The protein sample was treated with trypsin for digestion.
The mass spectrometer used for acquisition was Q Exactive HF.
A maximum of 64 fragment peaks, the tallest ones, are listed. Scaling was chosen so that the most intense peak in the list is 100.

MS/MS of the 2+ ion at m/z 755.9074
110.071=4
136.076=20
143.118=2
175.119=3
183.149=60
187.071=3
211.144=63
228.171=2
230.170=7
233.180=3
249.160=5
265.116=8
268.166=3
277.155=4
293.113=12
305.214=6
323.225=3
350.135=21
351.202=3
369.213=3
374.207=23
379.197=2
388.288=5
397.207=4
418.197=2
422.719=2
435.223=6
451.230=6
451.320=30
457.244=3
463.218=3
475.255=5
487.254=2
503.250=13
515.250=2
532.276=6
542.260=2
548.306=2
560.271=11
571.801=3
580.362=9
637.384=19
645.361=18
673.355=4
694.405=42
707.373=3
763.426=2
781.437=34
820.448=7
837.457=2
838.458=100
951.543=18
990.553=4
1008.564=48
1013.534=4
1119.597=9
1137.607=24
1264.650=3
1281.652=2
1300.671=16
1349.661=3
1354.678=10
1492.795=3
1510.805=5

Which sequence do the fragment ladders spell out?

The 2+ precursor at m/z 755.9074 corresponds to a neutral mass of 1509.800 Da.

y ladder, read from the C-terminal end, beginning with water plus a proton (19.018):
y1 451.320: +432.302 = K(+304.21)
y2 580.362: +129.042 = E
y3 637.384: +57.022 = G
y4 694.405: +57.021 = G
y5 781.437: +87.032 = S
y6 838.458: +57.021 = G
y7 951.543: +113.085 = L/I
y8 1008.564: +57.021 = G
y9 1137.607: +129.043 = E
y10 1300.671: +163.064 = Y
From the final y ion to the full peptide (MH+): 210.14 = a gap that fits L/I + P (order open)

b ladder from the N-terminus, baseline proton = 1.007:
b2 211.144: +210.137 = a gap that fits L/I + P (order open)
b3 374.207: +163.063 = Y
b4 503.250: +129.043 = E
b5 560.271: +57.021 = G
b6 673.355: +113.084 = L/I

Reading, N- to C-terminus: <210.137>YEGLGSGGEK(tmtpro) (unresolved stretches are given as masses). Read L as L or I.

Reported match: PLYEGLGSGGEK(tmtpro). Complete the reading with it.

Gap 210.137 -> PL (210.137)
Calculated mass 1509.800 Da; observed 1509.800 Da.

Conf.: 99%
What each peak is:
mz,ion
838.458,y6
211.144,b2
183.149,a2
1008.564,y8
694.405,y4
781.437,y5
451.320,y1
1137.607,y9
374.207,b3
350.135,internal YEG
136.076,immonium Y
637.384,y3
645.361,a6
951.543,y7
1300.671,y10
503.250,b4
293.113,internal YE
560.271,b5
1119.597,y9-H2O
580.362,y2
265.116,internal YE-CO
820.448,y6-H2O
532.276,a5
305.214,cleaved tag
475.255,a4
249.160,internal LY-CO
1510.805,prec
277.155,internal LY
673.355,b6
990.553,y8-H2O
463.218,internal LYEG
187.071,internal EG
763.426,y5-H2O
542.260,b5-H2O